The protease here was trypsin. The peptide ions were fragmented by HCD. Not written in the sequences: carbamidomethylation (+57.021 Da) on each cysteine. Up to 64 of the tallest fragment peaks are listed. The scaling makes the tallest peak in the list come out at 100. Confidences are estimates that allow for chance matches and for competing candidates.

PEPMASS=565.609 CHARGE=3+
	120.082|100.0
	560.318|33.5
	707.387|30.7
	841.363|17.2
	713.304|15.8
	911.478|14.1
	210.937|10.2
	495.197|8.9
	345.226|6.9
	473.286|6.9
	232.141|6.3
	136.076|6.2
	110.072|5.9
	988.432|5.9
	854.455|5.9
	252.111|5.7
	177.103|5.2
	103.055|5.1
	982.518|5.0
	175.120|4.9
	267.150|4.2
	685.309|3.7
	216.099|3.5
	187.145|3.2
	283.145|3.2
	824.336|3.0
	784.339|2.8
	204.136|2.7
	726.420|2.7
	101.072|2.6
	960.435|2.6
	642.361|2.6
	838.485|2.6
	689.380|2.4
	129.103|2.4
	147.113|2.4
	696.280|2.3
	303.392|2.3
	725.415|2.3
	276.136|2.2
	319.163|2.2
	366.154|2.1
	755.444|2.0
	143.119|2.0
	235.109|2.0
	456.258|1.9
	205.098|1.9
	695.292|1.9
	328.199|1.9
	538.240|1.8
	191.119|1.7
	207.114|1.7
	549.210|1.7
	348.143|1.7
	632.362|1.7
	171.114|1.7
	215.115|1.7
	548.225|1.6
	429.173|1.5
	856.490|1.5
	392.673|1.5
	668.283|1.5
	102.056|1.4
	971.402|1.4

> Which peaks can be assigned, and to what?
175.120  y1 +R
232.141  y2 +G
345.226  y3 +I
473.286  y4 +Q
560.318  y5 +S
707.387  y6 +F
854.455  y7 +F
911.478  y8 +G
982.518  y9 +A
252.111  b2 +HN
366.154  b3 +N
495.197  b4 +E
713.304  b6 +AF
784.339  b7 +A
392.673  b7++
841.363  b8 +G
988.432  b9 +F
215.115  y2-NH3
328.199  y3-NH3
456.258  y4-NH3
689.380  y6-H2O
348.143  b3-H2O
548.225  b5-H2O
549.210  b5-NH3
695.292  b6-H2O
696.280  b6-NH3
824.336  b8-NH3
971.402  b9-NH3
685.309  a6
960.435  a9
143.119  IG-CO internal
171.114  IG internal
177.103  GF-CO internal
205.098  GF internal
207.114  FS-CO internal
216.099  SQ internal
235.109  FS internal
276.136  FAG internal
429.173  NNEA internal
101.072  imm(Q)
102.056  imm(E)
110.072  imm(H)
120.082  imm(F)

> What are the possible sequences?
HNNEAFAGFFSQIGR
P(correct): 0.99
Other possibilities: -